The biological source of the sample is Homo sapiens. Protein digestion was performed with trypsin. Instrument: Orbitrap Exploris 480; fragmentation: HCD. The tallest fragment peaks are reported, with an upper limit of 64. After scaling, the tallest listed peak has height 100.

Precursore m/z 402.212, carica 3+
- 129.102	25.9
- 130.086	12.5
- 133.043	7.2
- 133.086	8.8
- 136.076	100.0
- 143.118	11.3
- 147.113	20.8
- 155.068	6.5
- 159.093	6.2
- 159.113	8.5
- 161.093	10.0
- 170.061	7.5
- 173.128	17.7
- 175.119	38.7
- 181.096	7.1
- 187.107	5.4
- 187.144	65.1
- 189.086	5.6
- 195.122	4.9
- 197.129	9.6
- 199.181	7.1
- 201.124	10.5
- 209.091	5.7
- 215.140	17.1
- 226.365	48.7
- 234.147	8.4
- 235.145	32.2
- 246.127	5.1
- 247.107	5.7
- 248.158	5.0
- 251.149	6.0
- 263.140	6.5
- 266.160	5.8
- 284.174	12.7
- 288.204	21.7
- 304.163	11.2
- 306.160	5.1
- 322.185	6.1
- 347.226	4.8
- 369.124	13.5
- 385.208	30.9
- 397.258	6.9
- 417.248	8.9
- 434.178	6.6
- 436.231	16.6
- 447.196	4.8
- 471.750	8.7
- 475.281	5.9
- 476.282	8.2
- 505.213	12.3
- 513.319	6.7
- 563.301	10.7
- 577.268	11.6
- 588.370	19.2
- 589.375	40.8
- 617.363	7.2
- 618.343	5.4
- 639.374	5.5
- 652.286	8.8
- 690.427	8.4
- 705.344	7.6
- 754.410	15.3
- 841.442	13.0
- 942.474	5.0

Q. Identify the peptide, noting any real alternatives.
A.
1) YVTSDELLHK (prob. 99%)

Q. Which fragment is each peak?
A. y1-H2O (129.102) | y1-NH3 (130.086) | Y immonium (136.076) | y1 (147.113) | a2 (235.145) | b2 (263.140) | y2-H2O (266.160) | y2 (284.174) | y3 (397.258) | y8++ (471.750) | y5 (639.374) | y6 (754.410) | y7 (841.442)

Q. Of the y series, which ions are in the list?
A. y1, y2, y3, y5, y6, y7 and y8.

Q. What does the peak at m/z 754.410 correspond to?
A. m/z 754.410 is y6: the last 6 residues (DELLHK), charge 1+.